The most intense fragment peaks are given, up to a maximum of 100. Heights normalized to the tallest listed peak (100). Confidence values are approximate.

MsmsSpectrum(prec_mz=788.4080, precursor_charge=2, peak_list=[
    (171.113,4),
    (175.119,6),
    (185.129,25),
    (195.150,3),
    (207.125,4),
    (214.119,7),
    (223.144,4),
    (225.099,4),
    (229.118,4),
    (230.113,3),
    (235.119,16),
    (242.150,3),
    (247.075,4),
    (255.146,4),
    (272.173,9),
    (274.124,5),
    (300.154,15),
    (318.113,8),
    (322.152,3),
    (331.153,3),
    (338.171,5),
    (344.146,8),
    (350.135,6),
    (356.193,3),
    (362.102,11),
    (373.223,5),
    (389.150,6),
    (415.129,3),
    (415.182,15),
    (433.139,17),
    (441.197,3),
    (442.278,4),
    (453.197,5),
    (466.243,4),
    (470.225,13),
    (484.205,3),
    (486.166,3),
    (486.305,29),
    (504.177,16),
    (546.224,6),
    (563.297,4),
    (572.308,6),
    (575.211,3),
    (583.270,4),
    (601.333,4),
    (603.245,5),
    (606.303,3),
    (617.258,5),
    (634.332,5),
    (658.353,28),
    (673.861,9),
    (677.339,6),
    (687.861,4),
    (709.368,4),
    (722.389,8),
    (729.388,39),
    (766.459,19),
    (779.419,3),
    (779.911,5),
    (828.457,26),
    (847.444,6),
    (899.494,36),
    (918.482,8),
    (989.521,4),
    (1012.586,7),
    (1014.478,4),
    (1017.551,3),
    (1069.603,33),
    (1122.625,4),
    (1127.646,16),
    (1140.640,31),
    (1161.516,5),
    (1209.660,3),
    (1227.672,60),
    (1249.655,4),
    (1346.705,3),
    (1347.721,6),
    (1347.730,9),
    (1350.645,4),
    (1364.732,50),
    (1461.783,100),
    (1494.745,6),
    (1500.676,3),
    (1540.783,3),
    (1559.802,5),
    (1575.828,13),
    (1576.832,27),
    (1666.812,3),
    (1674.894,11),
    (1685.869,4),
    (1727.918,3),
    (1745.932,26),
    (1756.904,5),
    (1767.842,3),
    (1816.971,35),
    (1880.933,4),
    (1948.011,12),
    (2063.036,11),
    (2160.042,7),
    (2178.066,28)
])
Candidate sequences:
#1 NPHSAGLAVAGDITPR [probable]
Calculated mass: 1574.8165 Da
Precursor mass error: -9.5 ppm
Matched intensity: 55%
Backbone bonds with an ion: 15 of 15
Source protein: Calcineurin-like phosphoesterase (SRIMR7_00745, A0ABY3YSV6)
Position in protein: 67-82
Taxon: Streptomyces rimosus
Neutral mass: 1574.801 Da
Ion assignments:
- 1461.783: y15
- 1227.672: y13
- 1364.732: y14
- 729.388: y7
- 899.494: y9
- 1069.603: y11
- 1140.640: y12
- 486.305: y4
- 658.353: y6
- 828.457: y8
- 185.129: internal-LA
- 235.119: internal-PH
- 1575.828: precursor
- 673.861: y14-H2O^2+
- 272.173: y2
- 722.389: y15-H2O^2+
- 918.482: b10
- 1012.586: y10
- 847.444: b9
- 677.339: b7
- 175.119: y1
- 373.223: y3
- 779.911: precursor-NH3^2+
- 255.146: y2-NH3
- 601.333: y5
- 207.125: internal-PH-CO
- 171.113: internal-GL
- 229.118: internal-DI
- 225.099: internal-HS
- 1122.625: y12-H2O
- 563.297: internal-PHSAGL
- 1209.660: y13-H2O
- 331.153: b3-H2O
- 356.193: y3-NH3
- 242.150: internal-AGL
- 322.152: internal-PHS
- 779.419: precursor-H2O^2+

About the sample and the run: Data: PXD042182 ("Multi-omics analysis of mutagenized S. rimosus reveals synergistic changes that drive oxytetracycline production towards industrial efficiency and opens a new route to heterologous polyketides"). Source species: Streptomyces rimosus subsp. rimosus. Conditions of this sample: material: cells. The proteins underwent trypsin digestion. The peptides were measured on Q Exactive HF. The software merged each recognised isotope cluster into one peak at charge 1.